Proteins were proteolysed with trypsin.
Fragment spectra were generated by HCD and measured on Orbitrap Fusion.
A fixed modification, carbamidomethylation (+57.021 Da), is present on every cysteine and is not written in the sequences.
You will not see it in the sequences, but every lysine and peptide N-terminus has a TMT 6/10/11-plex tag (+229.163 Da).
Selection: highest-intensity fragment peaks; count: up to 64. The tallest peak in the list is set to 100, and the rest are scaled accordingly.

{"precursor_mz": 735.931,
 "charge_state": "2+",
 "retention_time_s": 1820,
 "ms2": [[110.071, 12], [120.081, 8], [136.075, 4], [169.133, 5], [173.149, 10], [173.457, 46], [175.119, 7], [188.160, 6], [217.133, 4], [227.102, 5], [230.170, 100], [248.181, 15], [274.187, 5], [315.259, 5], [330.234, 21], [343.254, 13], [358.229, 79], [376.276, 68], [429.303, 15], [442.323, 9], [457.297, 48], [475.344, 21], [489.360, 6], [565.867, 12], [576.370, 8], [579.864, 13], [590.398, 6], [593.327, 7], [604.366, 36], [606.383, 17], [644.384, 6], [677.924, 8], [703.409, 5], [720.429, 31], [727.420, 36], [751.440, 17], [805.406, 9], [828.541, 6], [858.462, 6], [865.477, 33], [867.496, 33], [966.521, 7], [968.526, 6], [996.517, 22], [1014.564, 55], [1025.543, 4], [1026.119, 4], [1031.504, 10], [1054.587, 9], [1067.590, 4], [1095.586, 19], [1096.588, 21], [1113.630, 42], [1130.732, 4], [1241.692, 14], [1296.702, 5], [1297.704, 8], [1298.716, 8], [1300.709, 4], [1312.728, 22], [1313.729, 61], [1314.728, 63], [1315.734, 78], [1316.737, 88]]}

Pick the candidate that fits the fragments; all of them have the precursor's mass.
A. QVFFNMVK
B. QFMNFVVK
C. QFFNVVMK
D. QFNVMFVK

A
The number of matched b and y ions is 14 for A, 6 for B, 6 for C and 6 for D.

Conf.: 99%
What each peak is:
mz,ion
230.17,cleaved tag
358.23,b1
376.28,y1
1014.56,y6
457.30,b2
1113.63,y7
727.42,p-NH3^2
604.37,b3
867.50,y5
865.48,b5
720.43,y4
996.52,b6
475.34,y2
1096.59,b7 M+1
330.23,a1
1095.59,b7
606.38,y3
751.44,b4
429.30,a2
120.08,Imm-F
576.37,a3
968.53,a6
1067.59,a7